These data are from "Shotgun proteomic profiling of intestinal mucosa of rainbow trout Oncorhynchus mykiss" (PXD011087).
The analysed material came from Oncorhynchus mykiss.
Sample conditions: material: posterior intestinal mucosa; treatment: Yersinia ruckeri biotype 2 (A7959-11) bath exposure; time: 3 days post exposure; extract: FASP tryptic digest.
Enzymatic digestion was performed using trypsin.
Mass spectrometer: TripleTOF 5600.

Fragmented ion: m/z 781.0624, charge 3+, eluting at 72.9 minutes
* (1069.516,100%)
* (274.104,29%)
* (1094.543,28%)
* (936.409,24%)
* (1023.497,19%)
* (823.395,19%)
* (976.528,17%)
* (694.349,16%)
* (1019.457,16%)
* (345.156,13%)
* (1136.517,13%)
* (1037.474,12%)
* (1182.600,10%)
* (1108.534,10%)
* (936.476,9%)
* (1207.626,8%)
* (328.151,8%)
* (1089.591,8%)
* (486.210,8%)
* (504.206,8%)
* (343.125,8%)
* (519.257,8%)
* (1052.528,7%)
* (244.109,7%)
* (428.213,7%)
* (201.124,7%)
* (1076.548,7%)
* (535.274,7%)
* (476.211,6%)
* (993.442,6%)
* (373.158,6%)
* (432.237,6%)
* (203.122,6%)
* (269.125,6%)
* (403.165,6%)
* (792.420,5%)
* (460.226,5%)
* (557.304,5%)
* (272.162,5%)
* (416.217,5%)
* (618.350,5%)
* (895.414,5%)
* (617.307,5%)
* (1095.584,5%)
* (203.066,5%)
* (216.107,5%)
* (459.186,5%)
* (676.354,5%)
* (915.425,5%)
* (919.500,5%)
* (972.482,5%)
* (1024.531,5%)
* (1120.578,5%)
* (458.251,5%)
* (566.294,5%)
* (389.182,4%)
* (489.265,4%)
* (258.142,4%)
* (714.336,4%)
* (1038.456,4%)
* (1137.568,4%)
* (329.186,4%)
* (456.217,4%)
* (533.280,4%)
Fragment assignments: 533.280 -> y4 | 972.482 -> y9 | 1069.516 -> y10 +P | 535.274 -> y10²⁺ | 1182.600 -> y11 +I | 919.500 -> y17²⁺ | 1120.578 -> y21²⁺ | 274.104 -> b3 +TGD | 504.206 -> b5 +MV | 617.307 -> b6 +I | 486.210 -> b5-H2O | 329.186 -> int TNI | 345.156 -> int TGW | 403.165 -> int GDMV | 460.226 -> int TNIM
Candidate: TGDMVIVVTGWIPGSGHTNIMR
Match probability: 0.90
Molecular formula: C102H165N29O30S2
Calculated monoisotopic mass: 2340.1719 Da
Precursor error: -2.8 ppm
Share of listed intensity explained: 35%
Observed mass: 2340.165 Da